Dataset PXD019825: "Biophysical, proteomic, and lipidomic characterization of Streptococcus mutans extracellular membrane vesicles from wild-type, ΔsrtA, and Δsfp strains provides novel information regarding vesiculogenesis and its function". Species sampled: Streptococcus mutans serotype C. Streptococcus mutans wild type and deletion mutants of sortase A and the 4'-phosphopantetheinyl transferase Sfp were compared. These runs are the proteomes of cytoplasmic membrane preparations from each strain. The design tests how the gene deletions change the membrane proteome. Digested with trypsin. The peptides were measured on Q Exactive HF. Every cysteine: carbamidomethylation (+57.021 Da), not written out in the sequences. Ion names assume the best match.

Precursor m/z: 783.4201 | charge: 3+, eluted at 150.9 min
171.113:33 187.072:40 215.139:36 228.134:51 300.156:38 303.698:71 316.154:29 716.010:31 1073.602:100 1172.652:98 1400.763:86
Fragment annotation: 1073.602 = y8; 1172.652 = y9; 1400.763 = y11; 171.113 = b2; 228.134 = b3; 187.072 = GE internal; 215.139 = LT internal; 300.156 = LGE internal
Suggested sequence: GLGELTDVYEVVWEKLQELK - 0.90
Molecular formula: C108H170N24O34
Precursor mass error: +3.1 ppm
Share of listed intensity explained: 79%
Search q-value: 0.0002
Neutral mass: 2347.238 Da
Residues the ladder does not order: G1-L2, E4-Y9, E10-V11, W13-K20